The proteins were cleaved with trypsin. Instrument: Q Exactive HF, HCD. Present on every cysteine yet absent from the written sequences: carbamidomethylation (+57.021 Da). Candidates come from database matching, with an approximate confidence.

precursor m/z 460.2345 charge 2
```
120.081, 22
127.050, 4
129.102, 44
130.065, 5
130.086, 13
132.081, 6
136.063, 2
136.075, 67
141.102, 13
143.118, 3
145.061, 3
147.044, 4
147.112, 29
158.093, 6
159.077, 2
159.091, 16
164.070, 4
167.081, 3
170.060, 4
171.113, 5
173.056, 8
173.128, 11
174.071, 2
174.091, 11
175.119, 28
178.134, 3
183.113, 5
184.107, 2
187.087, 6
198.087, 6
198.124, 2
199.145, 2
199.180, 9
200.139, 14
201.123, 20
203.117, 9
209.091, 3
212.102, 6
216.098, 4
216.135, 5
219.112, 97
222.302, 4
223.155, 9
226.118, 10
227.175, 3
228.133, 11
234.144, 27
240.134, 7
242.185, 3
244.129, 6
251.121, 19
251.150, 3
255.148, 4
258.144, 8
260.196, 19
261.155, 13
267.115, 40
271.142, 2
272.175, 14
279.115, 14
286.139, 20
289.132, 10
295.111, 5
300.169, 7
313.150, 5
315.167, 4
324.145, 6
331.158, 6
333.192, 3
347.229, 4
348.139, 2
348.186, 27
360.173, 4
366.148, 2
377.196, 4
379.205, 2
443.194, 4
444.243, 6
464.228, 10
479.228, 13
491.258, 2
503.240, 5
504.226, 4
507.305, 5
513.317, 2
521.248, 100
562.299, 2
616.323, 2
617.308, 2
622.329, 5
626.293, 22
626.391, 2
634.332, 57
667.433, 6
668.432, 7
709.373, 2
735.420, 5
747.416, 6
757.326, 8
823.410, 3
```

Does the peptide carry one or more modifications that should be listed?
No modification to report.

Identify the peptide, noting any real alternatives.
* GDILGSAMR, almost certain, 99%

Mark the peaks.
175.12 y1; 377.20 y3; 464.23 y4; 521.25 y5; 634.33 y6; 747.42 y7; 173.06 b2; 286.14 b3; 158.09 y1-NH3; 289.13 y2-NH3; 360.17 y3-NH3; 503.24 y5-H2O; 504.23 y5-NH3; 616.32 y6-H2O; 617.31 y6-NH3; 145.06 a2; 258.14 a3; 198.09 int GSA-H2O; 216.10 int GSA

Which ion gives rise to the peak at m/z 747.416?
The signal at m/z 747.416 corresponds to y7, namely the last 7 residues (ILGSAMR), charge 1+.

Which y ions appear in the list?
y1, y3, y4, y5, y6 and y7.

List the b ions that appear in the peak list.
b2 and b3.

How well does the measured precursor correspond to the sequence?
That is an error of -5.3 ppm, since the calculated m/z is 460.2369.